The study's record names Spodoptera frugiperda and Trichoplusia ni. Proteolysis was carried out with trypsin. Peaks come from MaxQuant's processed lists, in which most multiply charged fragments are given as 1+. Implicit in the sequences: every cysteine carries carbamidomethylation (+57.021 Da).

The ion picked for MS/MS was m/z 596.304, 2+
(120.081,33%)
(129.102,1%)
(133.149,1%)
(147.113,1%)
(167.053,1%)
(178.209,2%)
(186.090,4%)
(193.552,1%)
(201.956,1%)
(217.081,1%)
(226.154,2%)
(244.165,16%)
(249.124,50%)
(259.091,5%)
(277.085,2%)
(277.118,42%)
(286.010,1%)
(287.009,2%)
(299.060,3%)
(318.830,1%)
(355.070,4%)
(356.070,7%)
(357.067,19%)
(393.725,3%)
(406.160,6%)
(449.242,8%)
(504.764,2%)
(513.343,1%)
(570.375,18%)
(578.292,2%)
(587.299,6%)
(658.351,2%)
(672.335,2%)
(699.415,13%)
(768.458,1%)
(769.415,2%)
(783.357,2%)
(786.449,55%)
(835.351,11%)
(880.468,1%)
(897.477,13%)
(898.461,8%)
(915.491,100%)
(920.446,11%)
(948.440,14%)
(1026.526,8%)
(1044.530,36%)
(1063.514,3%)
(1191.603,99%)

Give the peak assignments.
| m/z | ion |
|---|---|
| 147.113 | y1 +K |
| 244.165 | y2 +P |
| 513.343 | y4 +RL |
| 570.375 | y5 +G |
| 699.415 | y6 +E |
| 786.449 | y7 +S |
| 393.725 | y7 2+ |
| 915.491 | y8 +E |
| 1044.530 | y9 +E |
| 277.118 | b2 +FE |
| 406.160 | b3 +E |
| 835.351 | b7 |
| 948.440 | b8 +L |
| 129.102 | y1-H2O |
| 226.154 | y2-H2O |
| 769.415 | y7-NH3 |
| 897.477 | y8-H2O |
| 898.461 | y8-NH3 |
| 449.242 | y8-H2O 2+ |
| 1026.526 | y9-H2O |
| 249.124 | a2 |
| 920.446 | a8 |
| 587.299 | precursor-H2O 2+ |
| 1191.603 | precursor |
| 217.081 | int ES |
| 259.091 | int EE |
| 120.081 | immonium F |

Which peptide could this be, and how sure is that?
FEESEGRLPK [99%]

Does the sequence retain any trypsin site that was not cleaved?
1 found, after R7.

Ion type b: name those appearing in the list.
b2, b3, b7 and b8.

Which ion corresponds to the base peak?
That peak, m/z 915.491, is y8: the last 8 residues (ESEGRLPK), charge 1+.

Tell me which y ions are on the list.
y1, y2, y4, y5, y6, y7, y8 and y9.